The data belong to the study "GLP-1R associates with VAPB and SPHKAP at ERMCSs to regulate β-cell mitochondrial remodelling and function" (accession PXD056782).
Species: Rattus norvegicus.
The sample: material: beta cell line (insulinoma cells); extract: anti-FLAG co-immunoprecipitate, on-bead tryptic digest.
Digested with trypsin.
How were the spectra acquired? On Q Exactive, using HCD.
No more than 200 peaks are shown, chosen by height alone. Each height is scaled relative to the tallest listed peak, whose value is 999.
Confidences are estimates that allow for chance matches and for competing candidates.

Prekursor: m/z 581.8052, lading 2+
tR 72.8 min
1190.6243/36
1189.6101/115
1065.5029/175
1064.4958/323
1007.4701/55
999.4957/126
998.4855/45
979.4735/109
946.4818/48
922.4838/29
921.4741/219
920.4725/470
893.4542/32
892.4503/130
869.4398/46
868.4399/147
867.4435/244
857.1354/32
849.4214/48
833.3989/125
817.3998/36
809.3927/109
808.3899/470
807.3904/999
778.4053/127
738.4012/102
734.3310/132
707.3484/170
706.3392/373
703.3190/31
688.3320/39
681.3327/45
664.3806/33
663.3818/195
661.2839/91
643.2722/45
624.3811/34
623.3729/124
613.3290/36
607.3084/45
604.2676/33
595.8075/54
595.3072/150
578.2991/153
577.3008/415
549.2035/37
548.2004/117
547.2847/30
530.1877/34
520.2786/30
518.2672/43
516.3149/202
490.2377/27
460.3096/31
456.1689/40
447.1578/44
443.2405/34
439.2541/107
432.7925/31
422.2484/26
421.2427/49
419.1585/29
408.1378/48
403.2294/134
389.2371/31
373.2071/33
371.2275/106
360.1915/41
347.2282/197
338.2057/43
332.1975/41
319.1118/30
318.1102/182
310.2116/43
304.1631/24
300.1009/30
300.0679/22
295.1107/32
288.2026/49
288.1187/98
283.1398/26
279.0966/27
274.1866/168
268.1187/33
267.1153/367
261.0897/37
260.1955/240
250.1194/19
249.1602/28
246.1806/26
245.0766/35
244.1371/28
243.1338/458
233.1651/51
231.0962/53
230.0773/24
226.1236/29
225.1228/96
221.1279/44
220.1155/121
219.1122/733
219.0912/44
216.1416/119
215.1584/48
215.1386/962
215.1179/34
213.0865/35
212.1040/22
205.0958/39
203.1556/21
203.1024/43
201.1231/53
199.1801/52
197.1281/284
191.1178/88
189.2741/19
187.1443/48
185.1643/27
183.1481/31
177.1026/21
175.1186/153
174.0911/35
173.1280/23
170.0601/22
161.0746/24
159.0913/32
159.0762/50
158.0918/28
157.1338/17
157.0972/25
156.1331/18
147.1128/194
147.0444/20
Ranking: {"ELITEGMEIK": "99%"}
Modifications: none; Share of listed intensity explained: 45%; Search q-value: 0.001; Neutral mass: 1161.596 Da
Marked peaks: 147.11 is y1, 260.20 is y2, 389.24 is y3, 520.28 is y4, 577.30 is y5, 706.34 is y6, 807.39 is y7, 920.47 is y8, 243.13 is b2, 371.23 is y3-H2O, 688.33 is y6-H2O, 225.12 is b2-H2O, 338.21 is b3-H2O, 439.25 is b4-H2O, 998.49 is b9-H2O, 215.14 is a2, 288.12 is TEG internal, 300.10 is EGM-H2O internal, 318.11 is EGM internal, 419.16 is TEGM internal, 216.14 is a2 iso1, 226.12 is b2-H2O iso1, 244.14 is b2 iso1, 319.11 is EGM internal iso1, 578.30 is y5 iso1, 707.35 is y6 iso1, 808.39 is y7 iso1, 809.39 is y7 iso2, 921.47 is y8 iso1, 922.48 is y8 iso2